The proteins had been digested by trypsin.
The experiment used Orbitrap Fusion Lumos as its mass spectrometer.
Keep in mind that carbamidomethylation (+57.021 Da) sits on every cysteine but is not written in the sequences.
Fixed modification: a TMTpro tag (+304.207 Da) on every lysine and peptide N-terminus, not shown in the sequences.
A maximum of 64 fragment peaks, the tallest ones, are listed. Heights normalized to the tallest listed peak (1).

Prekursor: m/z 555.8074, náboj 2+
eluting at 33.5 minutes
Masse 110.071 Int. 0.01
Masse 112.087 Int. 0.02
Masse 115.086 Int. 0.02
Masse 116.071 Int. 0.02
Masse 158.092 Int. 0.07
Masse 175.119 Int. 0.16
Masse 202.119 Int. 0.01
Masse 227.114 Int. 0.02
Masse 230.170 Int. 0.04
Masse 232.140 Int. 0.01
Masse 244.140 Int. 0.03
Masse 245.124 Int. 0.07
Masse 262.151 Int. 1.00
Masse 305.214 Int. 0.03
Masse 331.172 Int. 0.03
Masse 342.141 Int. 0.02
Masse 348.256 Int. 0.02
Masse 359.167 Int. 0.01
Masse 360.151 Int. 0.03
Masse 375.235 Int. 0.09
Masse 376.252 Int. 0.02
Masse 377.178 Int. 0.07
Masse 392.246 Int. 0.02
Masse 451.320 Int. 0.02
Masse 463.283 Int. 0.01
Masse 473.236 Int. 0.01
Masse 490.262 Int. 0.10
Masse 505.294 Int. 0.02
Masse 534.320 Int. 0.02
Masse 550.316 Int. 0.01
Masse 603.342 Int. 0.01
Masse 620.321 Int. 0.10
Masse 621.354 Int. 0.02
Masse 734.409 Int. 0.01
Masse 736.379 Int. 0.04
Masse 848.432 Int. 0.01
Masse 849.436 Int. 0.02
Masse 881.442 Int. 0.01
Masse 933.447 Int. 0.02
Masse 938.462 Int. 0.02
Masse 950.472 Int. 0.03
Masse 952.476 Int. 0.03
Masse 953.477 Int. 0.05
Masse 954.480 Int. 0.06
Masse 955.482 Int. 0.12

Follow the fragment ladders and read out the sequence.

The precursor sits at m/z 555.8074 with charge 2+, so the neutral mass is 1109.600 Da.

y series, read from the C-terminus, starting from water plus a proton (19.018):
y1 175.119: +156.101 = R
y2 262.151: +87.032 = S
y3 375.235: +113.084 = L/I
y4 490.262: +115.027 = D
Last y ion to MH+: 620.35 = possibly C(+57.02) + R, after taking off the terminal +304.21 (order not shown)

b series read N-terminus first; origin at a proton (1.007):
b1 392.246: +391.239 = S with the terminal +304.21
b2 463.283: +71.037 = A
b3 550.316: +87.033 = S
b4 621.354: +71.038 = A
b5 736.379: +115.025 = D
Last b -> MH+ - H2O (whole peptide): 356.22 = a gap of unknown composition

SASADLSR matches; calculated mass 1109.600 Da. The mass differences alone cannot distinguish L from I.

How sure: confident
Ions assigned: 175.12 is y1, 262.15 is y2, 375.24 is y3, 490.26 is y4, 392.25 is b1, 463.28 is b2, 550.32 is b3, 621.35 is b4, 736.38 is b5, 158.09 is y1-NH3, 244.14 is y2-H2O, 245.12 is y2-NH3, 473.24 is y4-NH3, 603.34 is b4-H2O, 112.09 is Imm-R-NH3, 305.21 is intact tag